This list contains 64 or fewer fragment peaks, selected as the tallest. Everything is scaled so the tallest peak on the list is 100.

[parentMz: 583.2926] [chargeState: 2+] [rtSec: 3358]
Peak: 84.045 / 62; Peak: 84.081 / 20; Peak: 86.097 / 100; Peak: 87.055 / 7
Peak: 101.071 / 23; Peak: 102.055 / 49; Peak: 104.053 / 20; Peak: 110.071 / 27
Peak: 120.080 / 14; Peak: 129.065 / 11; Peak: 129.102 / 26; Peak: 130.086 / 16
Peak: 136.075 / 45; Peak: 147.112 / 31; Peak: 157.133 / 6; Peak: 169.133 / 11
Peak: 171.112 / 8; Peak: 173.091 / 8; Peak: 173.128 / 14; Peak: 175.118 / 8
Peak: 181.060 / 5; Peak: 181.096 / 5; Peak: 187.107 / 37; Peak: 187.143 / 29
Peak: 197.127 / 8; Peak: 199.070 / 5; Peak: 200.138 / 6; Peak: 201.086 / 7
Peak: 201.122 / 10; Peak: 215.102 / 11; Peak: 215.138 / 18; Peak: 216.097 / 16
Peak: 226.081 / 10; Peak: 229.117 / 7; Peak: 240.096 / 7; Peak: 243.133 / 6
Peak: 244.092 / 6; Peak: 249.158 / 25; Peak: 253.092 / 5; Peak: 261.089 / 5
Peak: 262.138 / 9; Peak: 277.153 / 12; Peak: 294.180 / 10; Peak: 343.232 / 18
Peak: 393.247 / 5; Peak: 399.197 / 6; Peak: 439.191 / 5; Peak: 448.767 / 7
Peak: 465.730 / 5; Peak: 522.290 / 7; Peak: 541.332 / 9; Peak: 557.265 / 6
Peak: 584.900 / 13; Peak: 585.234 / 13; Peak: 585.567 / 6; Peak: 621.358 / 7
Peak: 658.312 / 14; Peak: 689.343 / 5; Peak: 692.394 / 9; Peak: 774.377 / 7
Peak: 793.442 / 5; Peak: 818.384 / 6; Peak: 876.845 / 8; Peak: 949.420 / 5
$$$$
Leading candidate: ENETAVEVFK
Assignment confidence: 0.99
Elemental formula: C51H80N12O19 | Monoisotopic mass: 1164.5663 Da | Mass error: +3.8 ppm | Backbone bonds with an ion: 8 of 9 | Protein: GTP-binding protein Rheb (rhebl1, A0A671TE61) | Position in protein: 152-161 | Organism: Sparus aurata | Measured neutral mass: 1164.571 Da | Residues the ladder does not order: E1-N2
Marked peaks:
84.045 imm. E-H2O
102.055 a1
147.112 y1
129.102 y1-H2O
84.081 imm. K-NH3
130.086 y1-NH3
216.097 a2
120.080 imm. F
277.153 y2-NH3
294.180 y2
226.081 b2-H2O
692.394 y6
522.290 y4
87.055 imm. N
621.358 y5
244.092 b2
793.442 y7
393.247 y3

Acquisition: The sample was taken from Sparus aurata. Digested with trypsin. Data were collected on Q Exactive.